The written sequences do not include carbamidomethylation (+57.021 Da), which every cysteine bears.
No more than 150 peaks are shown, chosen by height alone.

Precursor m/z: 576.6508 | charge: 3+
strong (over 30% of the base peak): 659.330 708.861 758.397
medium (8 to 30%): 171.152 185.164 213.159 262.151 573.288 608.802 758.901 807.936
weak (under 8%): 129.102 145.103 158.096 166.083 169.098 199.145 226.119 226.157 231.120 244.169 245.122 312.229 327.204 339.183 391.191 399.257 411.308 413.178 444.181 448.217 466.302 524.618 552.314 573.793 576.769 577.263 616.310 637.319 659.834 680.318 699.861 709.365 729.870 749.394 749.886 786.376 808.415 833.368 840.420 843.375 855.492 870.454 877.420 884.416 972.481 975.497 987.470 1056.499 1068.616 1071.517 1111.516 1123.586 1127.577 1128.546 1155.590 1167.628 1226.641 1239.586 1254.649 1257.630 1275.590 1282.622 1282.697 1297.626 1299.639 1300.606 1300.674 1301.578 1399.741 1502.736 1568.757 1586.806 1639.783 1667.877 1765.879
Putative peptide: IVVVTAGVRQQEGESR 99%
Modified residues: none
Elemental formula: C72H126N24O25
Calculated mass: 1726.9326 Da
Bond coverage: 10 of 15
Neutral mass: 1726.931 Da
Assigned peaks: 185.16 a2, 199.15 int(VV), 213.16 b2, 245.12 y2-NH3, 262.15 y2, 312.23 b3, 391.19 y3, 399.26 int(VVVT), 448.22 y4, 573.29 y10(2+), 573.79 y10(2+) M+1, 608.80 y11(2+), 659.33 y12(2+), 659.83 y12(2+) M+1, 699.86 y13-H2O(2+), 708.86 y13(2+), 709.37 y13(2+) M+1, 749.39 y14-H2O(2+), 749.89 y14-NH3(2+), 758.40 y14(2+), 758.90 y14(2+) M+1, 807.94 y15(2+), 833.37 y7, 1071.52 y9-NH3, 1127.58 y10-H2O, 1128.55 y10-NH3, 1299.64 y12-H2O, 1300.61 y12-NH3

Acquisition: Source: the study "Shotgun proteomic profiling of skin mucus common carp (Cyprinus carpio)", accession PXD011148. The analysed material came from Cyprinus carpio. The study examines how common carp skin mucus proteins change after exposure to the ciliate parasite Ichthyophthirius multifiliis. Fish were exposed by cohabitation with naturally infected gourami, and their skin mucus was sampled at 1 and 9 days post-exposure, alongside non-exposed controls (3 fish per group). Sample details: material: skin mucus; treatment: non-exposed control; group: non-exposed control. Digestion enzyme: trypsin. What were the spectra measured on? TripleTOF 5600.